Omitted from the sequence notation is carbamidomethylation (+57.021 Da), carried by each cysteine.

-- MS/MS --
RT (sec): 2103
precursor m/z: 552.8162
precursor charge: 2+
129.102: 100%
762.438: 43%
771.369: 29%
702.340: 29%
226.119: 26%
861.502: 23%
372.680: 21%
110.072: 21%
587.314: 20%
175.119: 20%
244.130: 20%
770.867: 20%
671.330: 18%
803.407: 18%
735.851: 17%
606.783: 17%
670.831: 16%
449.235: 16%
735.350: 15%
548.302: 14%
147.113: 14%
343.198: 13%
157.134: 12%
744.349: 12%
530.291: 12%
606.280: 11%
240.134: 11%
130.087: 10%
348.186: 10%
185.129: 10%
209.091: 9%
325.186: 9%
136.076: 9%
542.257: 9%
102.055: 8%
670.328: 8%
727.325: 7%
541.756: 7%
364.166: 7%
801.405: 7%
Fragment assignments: 147.113 y1; 348.186 y4; 449.235 y5; 548.302 y6; 762.438 y8; 861.502 y9; 244.130 b2; 343.198 b3; 129.102 y1-H2O; 130.087 y1-NH3; 530.291 y6-H2O; 226.119 b2-H2O; 325.186 b3-H2O
Possible peptides: {"DKVTIVTGGSK": "very high"}
Theoretical neutral mass: 1103.6186 Da; Error: -0.7 ppm; Explained intensity: 44%; Bond coverage: 6 of 10; Residues the ladder does not order: D1-K2, T4-I5, G8-S10
Likely also present: NGLHHANLVDGPTGQK, charge 3, m/z 553.28; its peaks: 587.314 y6; 702.340 y7; 744.349 b7; 801.405 y8

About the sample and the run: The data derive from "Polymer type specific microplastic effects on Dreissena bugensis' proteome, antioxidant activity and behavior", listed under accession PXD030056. The sample originates from Dreissena rostriformis bugensis. Conditions of this sample: material: digestive gland. Enzyme used for proteolysis: trypsin. Acquisition was done on Q Exactive HF-X.